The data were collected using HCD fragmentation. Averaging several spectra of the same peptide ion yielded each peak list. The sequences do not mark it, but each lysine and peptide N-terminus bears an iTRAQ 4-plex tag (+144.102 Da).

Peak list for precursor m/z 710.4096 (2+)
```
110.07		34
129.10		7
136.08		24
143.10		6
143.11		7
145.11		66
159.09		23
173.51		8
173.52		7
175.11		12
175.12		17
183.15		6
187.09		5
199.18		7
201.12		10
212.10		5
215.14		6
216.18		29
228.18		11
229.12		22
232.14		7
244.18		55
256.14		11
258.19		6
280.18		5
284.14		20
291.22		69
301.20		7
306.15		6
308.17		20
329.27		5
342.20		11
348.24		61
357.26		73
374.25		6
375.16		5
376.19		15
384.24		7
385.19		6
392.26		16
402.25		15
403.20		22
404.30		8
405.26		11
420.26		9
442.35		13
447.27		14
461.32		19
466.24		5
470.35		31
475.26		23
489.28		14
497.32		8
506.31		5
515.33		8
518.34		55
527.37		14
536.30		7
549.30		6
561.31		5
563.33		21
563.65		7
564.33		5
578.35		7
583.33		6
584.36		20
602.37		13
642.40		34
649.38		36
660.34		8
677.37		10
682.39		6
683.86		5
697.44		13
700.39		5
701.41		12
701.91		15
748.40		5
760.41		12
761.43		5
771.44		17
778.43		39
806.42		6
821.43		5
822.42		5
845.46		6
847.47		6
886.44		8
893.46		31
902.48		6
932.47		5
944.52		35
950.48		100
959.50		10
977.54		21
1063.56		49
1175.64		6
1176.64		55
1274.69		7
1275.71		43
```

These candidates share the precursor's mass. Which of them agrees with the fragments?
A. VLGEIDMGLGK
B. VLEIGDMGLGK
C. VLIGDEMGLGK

VLIGDEMGLGK (C).

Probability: 0.99
What each peak is: 291.22 y1 | 348.24 y2 | 461.32 y3 | 518.34 y4 | 649.38 y5 | 778.43 y6 | 893.46 y7 | 950.48 y8 | 1063.56 y9 | 1176.64 y10 | 244.18 b1 | 357.26 b2 | 470.35 b3 | 527.37 b4 | 642.40 b5 | 771.44 b6 | 902.48 b7 | 959.50 b8 | 760.41 y6-H2O | 932.47 y8-H2O | 216.18 a1 | 329.27 a2 | 442.35 a3 | 701.41 precursor-H2O^2 | 145.11 cleaved tag | 701.91 precursor-H2O^2 13C | 761.43 y6-H2O 13C